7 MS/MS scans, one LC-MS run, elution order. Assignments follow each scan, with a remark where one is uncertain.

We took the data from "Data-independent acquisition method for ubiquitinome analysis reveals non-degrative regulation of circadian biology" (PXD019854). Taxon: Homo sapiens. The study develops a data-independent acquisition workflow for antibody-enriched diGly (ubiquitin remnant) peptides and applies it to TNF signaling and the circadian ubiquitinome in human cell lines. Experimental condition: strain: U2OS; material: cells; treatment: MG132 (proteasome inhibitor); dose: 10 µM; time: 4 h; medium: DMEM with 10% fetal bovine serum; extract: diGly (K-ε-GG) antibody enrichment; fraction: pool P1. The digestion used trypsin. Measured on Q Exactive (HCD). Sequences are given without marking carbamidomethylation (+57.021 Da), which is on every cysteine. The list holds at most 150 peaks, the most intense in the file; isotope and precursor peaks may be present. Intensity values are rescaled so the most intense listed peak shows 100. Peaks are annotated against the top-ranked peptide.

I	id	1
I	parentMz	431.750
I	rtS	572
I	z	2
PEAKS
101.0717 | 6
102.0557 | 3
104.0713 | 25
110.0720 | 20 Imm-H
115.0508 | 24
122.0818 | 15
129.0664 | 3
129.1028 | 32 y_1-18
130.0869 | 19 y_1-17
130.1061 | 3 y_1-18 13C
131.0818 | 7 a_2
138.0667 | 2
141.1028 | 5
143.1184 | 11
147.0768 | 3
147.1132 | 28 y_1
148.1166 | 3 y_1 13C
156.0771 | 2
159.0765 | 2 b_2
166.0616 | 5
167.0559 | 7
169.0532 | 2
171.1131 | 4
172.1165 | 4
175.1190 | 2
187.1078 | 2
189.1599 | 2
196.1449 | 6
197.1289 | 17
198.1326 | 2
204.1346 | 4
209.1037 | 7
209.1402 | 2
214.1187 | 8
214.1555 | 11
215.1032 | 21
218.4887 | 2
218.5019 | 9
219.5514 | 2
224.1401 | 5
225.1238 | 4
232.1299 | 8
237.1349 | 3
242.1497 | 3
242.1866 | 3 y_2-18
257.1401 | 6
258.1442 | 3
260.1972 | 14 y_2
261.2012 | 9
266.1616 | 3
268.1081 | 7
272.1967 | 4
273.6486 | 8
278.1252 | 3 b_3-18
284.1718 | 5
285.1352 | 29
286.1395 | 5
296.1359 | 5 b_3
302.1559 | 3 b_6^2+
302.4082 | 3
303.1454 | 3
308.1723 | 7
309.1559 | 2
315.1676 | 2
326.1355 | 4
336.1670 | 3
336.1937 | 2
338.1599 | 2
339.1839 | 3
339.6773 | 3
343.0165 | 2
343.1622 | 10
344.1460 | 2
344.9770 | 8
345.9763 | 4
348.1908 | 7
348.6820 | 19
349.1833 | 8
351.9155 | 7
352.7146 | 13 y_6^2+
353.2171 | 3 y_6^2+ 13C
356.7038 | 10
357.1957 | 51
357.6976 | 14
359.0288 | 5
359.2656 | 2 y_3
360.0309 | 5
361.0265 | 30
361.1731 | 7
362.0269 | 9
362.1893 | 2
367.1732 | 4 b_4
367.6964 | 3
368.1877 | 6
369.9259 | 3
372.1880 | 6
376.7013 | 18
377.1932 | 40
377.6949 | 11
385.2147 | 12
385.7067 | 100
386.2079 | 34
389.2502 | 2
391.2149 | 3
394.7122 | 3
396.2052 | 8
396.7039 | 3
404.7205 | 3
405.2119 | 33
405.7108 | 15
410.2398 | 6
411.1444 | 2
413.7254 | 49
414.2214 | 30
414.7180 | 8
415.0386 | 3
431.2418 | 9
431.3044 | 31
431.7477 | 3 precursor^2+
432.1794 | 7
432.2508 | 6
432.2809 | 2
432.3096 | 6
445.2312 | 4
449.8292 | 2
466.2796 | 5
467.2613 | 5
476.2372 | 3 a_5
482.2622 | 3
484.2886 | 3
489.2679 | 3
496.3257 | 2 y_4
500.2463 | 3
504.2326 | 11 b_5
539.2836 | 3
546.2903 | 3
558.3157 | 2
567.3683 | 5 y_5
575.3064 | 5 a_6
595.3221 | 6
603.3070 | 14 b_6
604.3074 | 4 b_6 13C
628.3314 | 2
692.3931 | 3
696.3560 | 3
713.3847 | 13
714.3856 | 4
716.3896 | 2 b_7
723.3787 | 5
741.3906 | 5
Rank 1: SAHAHVLK (90%)
Chemical formula: C38H63N13O10
Intensity explained: 16%
Source protein: DNA-binding protein RFX5 (RFX5, P48382)
Neutral mass: 861.485 Da

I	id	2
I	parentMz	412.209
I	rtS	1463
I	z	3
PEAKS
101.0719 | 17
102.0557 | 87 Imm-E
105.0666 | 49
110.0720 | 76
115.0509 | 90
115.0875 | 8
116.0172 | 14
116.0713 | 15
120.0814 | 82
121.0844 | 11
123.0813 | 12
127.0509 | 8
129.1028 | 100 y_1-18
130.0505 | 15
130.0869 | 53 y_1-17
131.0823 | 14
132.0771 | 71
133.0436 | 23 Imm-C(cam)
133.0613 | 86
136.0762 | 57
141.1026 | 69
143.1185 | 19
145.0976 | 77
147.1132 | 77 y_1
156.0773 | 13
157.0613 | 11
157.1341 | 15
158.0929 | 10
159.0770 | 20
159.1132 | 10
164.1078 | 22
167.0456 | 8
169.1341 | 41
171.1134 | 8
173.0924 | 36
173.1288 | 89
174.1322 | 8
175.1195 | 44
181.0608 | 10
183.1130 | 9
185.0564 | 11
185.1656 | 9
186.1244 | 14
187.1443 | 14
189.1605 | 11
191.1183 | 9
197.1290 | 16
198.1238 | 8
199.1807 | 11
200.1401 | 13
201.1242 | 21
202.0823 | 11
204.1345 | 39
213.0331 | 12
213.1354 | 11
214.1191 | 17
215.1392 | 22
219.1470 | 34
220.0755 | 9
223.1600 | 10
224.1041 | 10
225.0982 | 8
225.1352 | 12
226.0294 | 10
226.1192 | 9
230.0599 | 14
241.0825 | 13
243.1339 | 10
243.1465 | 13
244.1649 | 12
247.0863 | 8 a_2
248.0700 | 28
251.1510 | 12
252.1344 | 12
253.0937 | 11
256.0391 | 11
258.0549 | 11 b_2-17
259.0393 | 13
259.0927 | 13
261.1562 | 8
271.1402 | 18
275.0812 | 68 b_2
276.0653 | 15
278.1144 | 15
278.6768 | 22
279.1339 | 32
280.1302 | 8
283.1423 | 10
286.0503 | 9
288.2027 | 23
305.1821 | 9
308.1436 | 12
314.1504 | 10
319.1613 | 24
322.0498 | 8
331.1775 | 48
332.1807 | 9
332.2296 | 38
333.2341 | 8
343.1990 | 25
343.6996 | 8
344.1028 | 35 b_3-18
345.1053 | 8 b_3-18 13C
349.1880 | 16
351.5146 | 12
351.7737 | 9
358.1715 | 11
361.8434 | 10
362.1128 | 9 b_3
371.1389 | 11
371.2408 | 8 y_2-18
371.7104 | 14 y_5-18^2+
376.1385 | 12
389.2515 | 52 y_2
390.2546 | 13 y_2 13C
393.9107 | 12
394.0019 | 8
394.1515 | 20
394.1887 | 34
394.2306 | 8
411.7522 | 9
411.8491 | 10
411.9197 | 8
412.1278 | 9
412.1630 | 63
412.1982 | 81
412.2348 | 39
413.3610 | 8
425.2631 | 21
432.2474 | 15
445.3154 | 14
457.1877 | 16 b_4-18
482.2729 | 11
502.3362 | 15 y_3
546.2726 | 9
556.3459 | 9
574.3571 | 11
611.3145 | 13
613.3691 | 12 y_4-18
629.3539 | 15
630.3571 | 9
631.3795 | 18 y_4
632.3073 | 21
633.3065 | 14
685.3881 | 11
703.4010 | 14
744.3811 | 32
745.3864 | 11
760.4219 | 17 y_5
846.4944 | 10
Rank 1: NCSIEEIK[+114.0429]K (90%)
Chemical formula: C50H87N15O19S
Intensity explained: 20%
Source protein: Caspase activity and apoptosis inhibitor 1 (CAAP1, Q9H8G2)
Neutral mass: 1233.605 Da

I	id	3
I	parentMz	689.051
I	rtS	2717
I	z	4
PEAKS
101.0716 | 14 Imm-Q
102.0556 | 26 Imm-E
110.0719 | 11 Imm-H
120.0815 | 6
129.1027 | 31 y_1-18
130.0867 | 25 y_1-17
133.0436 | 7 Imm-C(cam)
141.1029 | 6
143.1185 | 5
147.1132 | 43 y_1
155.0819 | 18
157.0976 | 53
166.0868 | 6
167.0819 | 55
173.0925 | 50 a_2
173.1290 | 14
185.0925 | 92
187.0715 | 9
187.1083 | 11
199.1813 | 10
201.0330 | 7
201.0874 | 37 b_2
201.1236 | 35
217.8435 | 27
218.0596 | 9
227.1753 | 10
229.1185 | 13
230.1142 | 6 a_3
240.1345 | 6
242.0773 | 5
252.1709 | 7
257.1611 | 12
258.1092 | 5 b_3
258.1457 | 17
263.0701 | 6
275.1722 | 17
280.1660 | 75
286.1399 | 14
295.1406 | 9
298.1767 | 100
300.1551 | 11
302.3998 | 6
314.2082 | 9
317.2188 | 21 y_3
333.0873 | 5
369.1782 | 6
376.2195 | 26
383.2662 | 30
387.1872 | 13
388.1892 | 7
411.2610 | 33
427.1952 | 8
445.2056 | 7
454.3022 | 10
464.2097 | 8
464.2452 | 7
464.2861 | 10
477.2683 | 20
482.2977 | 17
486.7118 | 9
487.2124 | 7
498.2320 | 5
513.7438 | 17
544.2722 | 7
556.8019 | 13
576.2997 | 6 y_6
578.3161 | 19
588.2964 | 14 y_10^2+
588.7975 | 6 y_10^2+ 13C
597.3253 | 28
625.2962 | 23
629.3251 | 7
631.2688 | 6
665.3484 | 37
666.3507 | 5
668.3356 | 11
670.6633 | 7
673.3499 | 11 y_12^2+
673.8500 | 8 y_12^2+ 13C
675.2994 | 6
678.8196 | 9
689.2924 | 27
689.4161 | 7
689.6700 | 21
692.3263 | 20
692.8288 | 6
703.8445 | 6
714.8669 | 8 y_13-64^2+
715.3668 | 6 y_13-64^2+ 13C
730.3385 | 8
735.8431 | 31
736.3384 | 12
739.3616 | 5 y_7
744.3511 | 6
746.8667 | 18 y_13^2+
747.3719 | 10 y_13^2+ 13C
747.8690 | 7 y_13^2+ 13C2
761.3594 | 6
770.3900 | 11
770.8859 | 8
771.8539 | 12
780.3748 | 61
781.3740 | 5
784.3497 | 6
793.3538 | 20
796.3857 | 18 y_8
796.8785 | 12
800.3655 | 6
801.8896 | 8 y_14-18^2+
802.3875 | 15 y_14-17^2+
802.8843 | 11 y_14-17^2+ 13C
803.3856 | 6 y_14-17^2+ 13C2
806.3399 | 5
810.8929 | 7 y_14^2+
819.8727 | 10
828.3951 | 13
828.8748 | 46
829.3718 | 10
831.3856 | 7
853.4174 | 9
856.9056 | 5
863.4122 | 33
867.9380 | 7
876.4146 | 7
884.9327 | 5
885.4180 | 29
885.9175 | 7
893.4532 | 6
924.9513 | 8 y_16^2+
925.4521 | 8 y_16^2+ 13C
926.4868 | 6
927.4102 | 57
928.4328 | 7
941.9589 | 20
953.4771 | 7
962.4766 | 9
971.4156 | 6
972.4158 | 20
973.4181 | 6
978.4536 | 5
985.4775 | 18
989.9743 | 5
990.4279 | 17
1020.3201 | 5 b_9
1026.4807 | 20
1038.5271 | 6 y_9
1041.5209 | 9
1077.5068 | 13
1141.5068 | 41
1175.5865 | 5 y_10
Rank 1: AEGCDNEEDLQM[+15.9949]GIHK[+114.0429]GYGSDGLK (90%)
Chemical formula: C111H173N33O45S2
Intensity explained: 20%
Source protein: HMG box-containing protein 1 (HBP1, O60381)
Neutral mass: 2752.175 Da

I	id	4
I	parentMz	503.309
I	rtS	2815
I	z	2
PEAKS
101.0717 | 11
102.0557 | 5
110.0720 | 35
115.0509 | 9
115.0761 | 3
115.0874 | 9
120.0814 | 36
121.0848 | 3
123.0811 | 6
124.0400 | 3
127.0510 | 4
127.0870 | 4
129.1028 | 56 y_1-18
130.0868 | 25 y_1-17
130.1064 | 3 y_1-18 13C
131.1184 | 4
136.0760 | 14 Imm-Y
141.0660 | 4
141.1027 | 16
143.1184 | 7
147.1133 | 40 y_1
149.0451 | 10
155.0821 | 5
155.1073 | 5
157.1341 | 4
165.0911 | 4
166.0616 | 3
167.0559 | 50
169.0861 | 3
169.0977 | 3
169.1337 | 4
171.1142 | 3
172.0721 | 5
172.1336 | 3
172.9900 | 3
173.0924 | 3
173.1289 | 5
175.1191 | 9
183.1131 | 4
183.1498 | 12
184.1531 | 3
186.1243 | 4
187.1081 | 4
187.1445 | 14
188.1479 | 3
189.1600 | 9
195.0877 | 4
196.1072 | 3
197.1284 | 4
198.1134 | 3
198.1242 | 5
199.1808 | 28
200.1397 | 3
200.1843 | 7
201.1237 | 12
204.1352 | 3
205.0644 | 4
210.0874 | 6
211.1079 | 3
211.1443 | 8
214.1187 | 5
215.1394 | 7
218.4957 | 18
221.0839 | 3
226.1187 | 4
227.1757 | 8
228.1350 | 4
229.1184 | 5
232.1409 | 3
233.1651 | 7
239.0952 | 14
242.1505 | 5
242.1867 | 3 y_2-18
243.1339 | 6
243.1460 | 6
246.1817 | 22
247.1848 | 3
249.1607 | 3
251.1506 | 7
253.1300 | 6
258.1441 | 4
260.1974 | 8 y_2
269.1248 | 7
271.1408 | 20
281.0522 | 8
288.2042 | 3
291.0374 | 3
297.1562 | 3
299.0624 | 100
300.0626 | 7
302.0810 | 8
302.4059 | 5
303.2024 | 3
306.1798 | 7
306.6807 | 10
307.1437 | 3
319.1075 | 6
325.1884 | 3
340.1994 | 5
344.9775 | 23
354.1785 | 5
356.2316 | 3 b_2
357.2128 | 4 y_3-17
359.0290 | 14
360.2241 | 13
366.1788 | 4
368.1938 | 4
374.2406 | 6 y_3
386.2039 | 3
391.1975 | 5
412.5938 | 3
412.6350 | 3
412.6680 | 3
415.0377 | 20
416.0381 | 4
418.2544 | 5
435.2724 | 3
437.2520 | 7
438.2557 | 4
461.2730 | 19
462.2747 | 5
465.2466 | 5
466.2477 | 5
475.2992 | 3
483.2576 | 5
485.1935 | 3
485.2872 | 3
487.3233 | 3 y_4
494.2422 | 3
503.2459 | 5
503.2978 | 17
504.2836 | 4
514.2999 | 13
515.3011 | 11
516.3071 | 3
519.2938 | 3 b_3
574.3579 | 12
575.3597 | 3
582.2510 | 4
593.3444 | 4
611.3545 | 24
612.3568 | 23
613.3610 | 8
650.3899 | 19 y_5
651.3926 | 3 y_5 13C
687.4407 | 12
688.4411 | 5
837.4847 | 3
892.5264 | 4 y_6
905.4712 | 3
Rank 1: LK[+114.0429]YLNLK (70%); or LK[+114.0429]YINLK (20%)
The sequence fits with Ile and with Leu.
Neutral mass: 1004.603 Da

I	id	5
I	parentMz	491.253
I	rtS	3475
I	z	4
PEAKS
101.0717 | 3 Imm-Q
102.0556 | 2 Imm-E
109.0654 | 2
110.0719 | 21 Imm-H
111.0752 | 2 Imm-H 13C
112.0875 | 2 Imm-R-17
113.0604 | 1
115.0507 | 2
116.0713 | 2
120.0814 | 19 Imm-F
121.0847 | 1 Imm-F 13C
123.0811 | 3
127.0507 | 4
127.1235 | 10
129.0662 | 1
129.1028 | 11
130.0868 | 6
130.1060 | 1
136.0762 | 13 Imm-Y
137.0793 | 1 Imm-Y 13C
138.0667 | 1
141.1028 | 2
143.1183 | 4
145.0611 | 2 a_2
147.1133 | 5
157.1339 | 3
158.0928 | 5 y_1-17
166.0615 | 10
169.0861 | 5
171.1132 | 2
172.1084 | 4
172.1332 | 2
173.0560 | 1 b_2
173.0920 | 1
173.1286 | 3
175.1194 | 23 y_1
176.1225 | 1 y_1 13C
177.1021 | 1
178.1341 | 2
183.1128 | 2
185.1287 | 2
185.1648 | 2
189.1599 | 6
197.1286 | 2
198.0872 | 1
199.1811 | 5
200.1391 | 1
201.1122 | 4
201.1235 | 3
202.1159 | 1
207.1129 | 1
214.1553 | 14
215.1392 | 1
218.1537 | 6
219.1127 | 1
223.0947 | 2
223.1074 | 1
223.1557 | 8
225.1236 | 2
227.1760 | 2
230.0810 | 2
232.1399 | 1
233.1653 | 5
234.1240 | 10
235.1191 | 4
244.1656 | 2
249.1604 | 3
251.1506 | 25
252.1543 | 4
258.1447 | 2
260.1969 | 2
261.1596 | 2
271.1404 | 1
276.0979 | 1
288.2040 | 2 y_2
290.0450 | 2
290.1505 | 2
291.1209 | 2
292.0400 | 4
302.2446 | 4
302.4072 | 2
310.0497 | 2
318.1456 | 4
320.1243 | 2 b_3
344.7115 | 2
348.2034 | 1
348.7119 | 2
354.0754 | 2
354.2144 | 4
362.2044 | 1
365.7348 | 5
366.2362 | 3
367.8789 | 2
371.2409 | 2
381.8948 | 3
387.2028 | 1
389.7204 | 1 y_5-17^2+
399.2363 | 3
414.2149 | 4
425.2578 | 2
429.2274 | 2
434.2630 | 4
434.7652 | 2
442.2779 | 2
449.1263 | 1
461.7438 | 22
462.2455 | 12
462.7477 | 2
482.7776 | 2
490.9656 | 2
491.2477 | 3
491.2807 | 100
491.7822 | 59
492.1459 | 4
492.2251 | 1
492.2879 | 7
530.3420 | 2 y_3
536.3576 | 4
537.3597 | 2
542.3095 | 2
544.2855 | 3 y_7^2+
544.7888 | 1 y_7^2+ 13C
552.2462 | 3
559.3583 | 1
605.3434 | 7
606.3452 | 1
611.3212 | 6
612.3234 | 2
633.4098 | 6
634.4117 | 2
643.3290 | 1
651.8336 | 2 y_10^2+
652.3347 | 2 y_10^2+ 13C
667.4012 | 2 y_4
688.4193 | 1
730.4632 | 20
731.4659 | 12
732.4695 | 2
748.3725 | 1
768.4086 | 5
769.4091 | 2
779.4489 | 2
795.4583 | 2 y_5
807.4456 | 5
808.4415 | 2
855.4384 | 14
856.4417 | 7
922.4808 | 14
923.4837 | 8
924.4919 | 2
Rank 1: GDFIQVGSAYEQHK[+114.0429]IR (99%)
Chemical formula: C86H132N26O27
Intensity explained: 15%
Source protein: Inositol 1,4,5-trisphosphate receptor-interacting protein-like 2 (ITPRIPL2, Q3MIP1)
Neutral mass: 1960.983 Da

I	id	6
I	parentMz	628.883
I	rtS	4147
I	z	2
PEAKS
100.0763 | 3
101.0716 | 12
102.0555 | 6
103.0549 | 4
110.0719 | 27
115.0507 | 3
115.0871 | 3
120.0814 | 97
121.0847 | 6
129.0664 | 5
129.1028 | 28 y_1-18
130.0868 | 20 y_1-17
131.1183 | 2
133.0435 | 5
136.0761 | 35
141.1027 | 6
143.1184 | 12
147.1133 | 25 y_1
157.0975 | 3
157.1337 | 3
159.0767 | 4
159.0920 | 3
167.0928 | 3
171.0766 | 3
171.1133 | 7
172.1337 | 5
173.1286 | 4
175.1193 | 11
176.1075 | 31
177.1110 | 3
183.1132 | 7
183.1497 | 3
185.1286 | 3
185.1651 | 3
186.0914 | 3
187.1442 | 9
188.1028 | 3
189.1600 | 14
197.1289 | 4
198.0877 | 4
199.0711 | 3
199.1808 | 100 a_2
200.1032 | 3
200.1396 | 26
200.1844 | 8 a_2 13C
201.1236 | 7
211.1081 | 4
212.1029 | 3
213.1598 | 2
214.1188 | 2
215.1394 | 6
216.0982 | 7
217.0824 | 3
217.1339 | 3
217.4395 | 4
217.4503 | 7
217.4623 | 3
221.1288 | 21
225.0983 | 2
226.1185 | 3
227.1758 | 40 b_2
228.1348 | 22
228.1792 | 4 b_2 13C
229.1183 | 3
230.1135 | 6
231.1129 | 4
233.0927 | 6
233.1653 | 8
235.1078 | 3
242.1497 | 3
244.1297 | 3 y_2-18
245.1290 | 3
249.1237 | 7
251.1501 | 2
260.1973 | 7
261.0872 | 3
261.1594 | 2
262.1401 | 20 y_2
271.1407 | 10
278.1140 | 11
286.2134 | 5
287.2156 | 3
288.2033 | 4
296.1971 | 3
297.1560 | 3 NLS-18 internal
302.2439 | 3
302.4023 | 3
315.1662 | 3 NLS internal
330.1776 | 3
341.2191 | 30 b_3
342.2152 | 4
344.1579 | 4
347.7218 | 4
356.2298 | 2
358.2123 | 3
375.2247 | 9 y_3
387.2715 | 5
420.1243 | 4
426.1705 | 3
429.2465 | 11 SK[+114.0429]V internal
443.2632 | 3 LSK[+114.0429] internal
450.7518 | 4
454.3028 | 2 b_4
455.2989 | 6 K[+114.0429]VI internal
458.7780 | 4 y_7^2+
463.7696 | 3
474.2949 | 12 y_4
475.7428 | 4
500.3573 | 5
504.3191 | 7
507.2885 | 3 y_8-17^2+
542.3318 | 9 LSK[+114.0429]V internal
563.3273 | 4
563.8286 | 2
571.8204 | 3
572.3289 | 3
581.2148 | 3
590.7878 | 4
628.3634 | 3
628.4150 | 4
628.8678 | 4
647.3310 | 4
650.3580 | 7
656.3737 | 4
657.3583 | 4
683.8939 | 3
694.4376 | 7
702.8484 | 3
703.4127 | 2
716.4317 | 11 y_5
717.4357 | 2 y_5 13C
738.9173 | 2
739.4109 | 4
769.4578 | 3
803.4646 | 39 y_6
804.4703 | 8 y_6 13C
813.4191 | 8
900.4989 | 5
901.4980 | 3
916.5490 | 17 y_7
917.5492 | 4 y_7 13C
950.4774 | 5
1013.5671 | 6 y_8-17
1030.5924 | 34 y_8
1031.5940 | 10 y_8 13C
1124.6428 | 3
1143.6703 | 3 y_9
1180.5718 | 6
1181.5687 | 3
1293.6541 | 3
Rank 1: LLNLSK[+114.0429]VIDK (99%)
Chemical formula: C56H101N15O17
Intensity explained: 39%
Source protein: Activating signal cointegrator 1 complex subunit 3 (ASCC3, Q8N3C0)
Neutral mass: 1255.751 Da

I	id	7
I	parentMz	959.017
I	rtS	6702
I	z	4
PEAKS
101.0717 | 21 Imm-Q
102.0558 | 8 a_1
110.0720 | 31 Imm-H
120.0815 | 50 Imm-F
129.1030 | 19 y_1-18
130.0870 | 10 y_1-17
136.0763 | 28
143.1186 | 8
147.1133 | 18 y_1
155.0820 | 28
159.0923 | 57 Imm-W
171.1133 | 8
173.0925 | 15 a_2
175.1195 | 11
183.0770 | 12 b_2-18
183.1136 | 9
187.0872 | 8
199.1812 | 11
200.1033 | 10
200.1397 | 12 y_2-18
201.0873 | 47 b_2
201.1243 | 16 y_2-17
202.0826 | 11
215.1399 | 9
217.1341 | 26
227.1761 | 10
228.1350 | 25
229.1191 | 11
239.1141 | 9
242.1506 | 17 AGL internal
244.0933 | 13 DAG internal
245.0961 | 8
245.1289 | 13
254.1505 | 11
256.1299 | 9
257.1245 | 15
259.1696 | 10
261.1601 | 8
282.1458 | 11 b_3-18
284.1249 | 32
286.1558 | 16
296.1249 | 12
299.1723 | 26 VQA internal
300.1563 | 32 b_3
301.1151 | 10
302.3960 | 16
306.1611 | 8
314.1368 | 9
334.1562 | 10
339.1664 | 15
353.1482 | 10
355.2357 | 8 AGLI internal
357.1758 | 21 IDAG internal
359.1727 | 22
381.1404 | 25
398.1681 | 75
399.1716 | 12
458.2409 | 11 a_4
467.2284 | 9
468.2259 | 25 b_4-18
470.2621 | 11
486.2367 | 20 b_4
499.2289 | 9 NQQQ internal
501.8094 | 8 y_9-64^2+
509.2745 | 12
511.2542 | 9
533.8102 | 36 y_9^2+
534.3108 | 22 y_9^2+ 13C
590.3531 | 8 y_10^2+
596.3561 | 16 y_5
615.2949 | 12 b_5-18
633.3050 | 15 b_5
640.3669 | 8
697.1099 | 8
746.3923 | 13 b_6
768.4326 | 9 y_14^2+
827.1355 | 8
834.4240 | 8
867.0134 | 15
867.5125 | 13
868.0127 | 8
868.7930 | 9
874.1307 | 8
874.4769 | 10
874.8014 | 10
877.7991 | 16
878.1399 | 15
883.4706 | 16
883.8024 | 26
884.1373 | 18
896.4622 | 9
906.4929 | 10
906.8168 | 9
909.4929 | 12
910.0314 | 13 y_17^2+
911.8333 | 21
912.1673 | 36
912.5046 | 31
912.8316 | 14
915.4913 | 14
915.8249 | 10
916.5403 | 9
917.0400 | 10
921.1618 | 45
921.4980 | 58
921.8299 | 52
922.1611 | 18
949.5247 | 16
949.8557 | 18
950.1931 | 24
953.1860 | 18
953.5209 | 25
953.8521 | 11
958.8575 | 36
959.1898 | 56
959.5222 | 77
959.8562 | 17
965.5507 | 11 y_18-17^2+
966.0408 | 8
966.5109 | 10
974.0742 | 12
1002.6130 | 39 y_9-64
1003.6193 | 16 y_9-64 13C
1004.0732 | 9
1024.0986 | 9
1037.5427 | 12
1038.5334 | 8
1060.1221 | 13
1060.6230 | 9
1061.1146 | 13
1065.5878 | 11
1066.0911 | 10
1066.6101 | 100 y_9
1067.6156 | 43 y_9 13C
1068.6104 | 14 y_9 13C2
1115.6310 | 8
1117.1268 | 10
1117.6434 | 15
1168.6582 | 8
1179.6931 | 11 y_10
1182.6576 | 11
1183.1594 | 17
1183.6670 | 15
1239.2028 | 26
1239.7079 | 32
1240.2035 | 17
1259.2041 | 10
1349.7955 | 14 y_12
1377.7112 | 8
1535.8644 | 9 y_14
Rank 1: EAVWFLSNITAGNQQQVQAVIDAGLIPM[+15.9949]IIHQLAK (90%)
Chemical formula: C173H278N46O50S
Intensity explained: 34%
Source protein: Importin subunit alpha-4 (KPNA3, O00505)
Neutral mass: 3832.039 Da